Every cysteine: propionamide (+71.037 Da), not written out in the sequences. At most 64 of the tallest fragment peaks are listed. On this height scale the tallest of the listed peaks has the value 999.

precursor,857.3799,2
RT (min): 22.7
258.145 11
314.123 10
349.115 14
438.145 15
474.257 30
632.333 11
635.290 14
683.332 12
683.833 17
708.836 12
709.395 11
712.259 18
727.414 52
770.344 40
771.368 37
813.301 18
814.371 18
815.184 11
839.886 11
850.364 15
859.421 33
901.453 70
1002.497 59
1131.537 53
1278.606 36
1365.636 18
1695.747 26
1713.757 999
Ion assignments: 258.145 y2-H2O | 349.115 b3 | 474.257 y4 | 683.332 y11++ | 683.833 y11++ isotope | 709.395 y6-H2O | 712.259 b6 | 727.414 y6 | 770.344 y12++ | 813.301 b7 | 901.453 y7 | 1002.497 y8 | 1131.537 y9 | 1278.606 y10 | 1365.636 y11
Candidate peptides:
  SSCSFETCPRPTEK (secure, 99%)
Molecular formula: C70H112N20O26S2
Monoisotopic mass: 1712.7498 Da
Explained intensity: 28%
Backbone bonds with an ion: 8 of 13
Source protein: Myosin phosphatase Rho-interacting protein (MPRIP, Q6WCQ1)
Position in protein: 501-514
Neutral mass: 1712.745 Da
Residues whose order the peaks leave open: P9-R10, P11-K14

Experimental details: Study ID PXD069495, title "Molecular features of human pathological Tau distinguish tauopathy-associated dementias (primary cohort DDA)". Organism(s): Homo sapiens. Experimental condition: material: cerebral cortex; clinical group: chronic traumatic encephalopathy; extract: sarkosyl-insoluble fraction. Peptides were produced with trypsin as the protease. The mass spectrometer used for acquisition was timsTOF Pro.